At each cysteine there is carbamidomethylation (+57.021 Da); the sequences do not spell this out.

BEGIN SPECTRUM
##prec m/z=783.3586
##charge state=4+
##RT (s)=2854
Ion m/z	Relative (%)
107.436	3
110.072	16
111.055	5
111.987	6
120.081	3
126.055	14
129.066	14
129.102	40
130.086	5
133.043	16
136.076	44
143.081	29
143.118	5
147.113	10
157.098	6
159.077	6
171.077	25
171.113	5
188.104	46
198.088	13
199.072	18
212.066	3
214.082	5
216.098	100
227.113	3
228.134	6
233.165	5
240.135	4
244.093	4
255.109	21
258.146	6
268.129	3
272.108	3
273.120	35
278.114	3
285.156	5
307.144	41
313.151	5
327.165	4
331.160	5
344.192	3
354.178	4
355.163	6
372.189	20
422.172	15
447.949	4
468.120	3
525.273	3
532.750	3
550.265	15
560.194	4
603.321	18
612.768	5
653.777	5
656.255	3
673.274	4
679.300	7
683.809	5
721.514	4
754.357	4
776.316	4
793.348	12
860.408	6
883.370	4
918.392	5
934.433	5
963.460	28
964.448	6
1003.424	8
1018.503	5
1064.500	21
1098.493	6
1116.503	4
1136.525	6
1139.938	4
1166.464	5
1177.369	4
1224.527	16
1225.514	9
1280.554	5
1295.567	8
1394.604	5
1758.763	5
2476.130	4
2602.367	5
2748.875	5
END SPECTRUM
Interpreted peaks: 216.098 is b2, 188.104 is a2, 136.076 is immonium Y, 307.144 is y2, 129.102 is y1-H2O, 273.120 is b3, 143.081 is int AA, 963.460 is y8, 255.109 is b3-H2O, 1064.500 is y9, 372.189 is b4, 199.072 is b2-NH3, 1224.527 is y10, 133.043 is immonium C(cam), 110.072 is immonium H, 550.265 is y4, 422.172 is y3, 198.088 is b2-H2O, 793.348 is y6, 147.113 is y1, 1295.567 is y11, 679.300 is y5, 159.077 is int TG, 157.098 is int GV, 258.146 is int EK, 228.134 is int LN, 355.163 is b4-NH3, 1758.763 is y15, 612.768 is y10++, 130.086 is y1-NH3, 331.160 is int GSSV, 683.809 is y12++, 171.113 is int IG, 285.156 is int GLN, 143.118 is int IG-CO, 560.194 is int HCFD, 776.316 is y6-NH3, 240.135 is int EK-H2O, 244.093 is int NE, 354.178 is b4-H2O, 120.081 is immonium F, 344.192 is a4, 278.114 is int YN, 532.750 is y9++, 525.273 is b6-NH3
Candidates, best first:
  NTGVIGSSVIHCFDYNAACTGLNEKDCK, 99%
Modifications: only the fixed ones
Elemental formula: C130H204N38O46S3
Monoisotopic mass: 3129.3954 Da
Error: +3.2 ppm
Cleavages seen: 15 of 27
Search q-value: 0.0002
Protein: Coenzyme A disulfide reductase (TPE_2679, S6A585)
Precursor neutral mass: 3129.405 Da

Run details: Sample details: organism: Treponema pedis; material: cell pellet. Proteolysis: trypsin. Run on Q Exactive.